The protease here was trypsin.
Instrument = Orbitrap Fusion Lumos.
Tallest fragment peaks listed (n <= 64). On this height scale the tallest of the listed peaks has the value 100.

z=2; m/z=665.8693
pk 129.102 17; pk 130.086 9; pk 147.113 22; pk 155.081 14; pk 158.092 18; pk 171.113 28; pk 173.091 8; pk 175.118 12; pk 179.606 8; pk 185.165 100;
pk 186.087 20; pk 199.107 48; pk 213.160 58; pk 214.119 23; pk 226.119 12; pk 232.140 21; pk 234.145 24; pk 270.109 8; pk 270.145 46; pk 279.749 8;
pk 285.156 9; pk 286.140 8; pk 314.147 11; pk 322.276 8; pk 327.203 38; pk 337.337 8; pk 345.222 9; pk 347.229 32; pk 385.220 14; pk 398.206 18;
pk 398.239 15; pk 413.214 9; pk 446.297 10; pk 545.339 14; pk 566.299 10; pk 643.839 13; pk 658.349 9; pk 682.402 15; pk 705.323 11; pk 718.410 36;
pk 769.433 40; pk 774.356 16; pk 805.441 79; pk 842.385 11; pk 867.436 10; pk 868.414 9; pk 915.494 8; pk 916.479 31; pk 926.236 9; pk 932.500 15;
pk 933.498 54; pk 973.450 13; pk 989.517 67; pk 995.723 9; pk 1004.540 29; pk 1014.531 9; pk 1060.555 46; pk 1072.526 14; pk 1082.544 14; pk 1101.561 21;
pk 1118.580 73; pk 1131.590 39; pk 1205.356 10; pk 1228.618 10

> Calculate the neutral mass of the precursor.
Result 1329.724 Da; calc: (m/z − 1.00728) × 2.

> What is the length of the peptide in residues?
13 residues long.

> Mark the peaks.
y1 +K = 147.113, y2 +S = 234.145, y3 +L = 347.229, y4 +V = 446.297, y7 +GNT = 718.410, y8 +S = 805.441, y9 +Q = 933.498, y10 +A = 1004.540, y11 +N = 1118.580, b2 +IV = 213.160, b3 +N = 327.203, b4 +A = 398.239, y1-18 = 129.102, y1-17 = 130.086, y9-18 = 915.494, y9-17 = 916.479, y11-17 = 1101.561, b9-18 = 867.436, b9-17 = 868.414, a2 = 185.165, int NA-28 = 158.092, int NA = 186.087, int VN = 214.119, int VNA = 285.156, int NAQ = 314.147, int VNAQ = 413.214

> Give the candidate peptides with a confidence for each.
1. IVNAQSGNTVLSK: 0.99

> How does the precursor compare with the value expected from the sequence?
m/z (calc) = 665.8699; error = -0.9 ppm.

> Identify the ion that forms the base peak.
The identity of the m/z 185.165 peak is a2: the first 2 residues (IV), charge 1+, minus CO.

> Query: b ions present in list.
b2, b3 and b4.

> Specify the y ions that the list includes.
y1, y2, y3, y4, y7, y8, y9, y10 and y11.